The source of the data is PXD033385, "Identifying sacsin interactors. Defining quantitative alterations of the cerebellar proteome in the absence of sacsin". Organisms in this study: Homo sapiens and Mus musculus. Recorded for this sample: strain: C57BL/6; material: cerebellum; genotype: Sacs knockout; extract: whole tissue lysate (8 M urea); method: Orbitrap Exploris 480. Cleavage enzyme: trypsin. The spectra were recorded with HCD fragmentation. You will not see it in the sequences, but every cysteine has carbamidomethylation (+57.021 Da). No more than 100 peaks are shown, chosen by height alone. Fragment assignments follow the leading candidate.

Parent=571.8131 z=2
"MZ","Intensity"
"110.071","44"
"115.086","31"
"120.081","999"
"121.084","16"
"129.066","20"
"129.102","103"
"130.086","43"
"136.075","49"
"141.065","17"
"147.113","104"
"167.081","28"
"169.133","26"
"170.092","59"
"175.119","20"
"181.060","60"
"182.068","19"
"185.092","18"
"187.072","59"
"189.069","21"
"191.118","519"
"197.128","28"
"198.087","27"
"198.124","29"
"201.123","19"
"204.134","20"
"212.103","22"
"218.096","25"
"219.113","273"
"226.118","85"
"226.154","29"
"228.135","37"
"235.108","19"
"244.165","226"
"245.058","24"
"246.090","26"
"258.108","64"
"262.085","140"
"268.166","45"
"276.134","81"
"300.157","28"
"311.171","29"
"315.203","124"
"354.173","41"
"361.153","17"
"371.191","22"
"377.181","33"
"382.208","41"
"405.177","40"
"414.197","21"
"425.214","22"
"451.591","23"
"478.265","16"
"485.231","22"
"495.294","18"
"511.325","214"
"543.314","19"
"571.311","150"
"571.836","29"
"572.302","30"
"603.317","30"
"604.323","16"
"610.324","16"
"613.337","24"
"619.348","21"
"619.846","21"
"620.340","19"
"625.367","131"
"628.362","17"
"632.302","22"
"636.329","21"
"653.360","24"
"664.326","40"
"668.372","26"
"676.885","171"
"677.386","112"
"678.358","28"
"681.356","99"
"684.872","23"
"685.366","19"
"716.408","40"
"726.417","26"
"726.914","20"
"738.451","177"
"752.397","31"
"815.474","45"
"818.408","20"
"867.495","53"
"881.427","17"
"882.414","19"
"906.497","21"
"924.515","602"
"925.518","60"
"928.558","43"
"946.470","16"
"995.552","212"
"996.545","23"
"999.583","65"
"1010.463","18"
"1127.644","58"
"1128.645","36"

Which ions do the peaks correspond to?
147.113 [y1 +K] | 244.165 [y2 +P] | 315.203 [y3 +A] | 511.325 [y5 +PV] | 625.367 [y6 +N] | 738.451 [y7 +L] | 867.495 [y8 +E] | 924.515 [y9 +G] | 995.552 [y10 +A] | 219.113 [b2 +FA] | 276.134 [b3 +G] | 405.177 [b4 +E] | 632.302 [b6 +LN] | 129.102 [y1-H2O] | 130.086 [y1-NH3] | 226.154 [y2-H2O] | 906.497 [y9-H2O] | 191.118 [a2] | 377.181 [a4] | 129.066 [internal AG] | 169.133 [internal PV-CO] | 187.072 [internal GE] | 197.128 [internal PV] | 212.103 [internal NP] | 228.135 [internal LN] | 258.108 [internal AGE] | 268.166 [internal PVA] | 300.157 [internal GEL] | 311.171 [internal NPV] | 371.191 [internal AGEL] | 382.208 [internal NPVA] | 414.197 [internal GELN] | 120.081 [immonium F] | 121.084 [immonium F iso1] | 925.518 [y9 iso1]

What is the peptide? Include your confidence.
FAGELNPVAPK (0.99)

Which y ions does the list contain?
y1, y2, y3, y5, y6, y7, y8, y9 and y10.

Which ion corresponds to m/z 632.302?
It is b6 at m/z 632.302: the first 6 residues (FAGELN), charge 1+.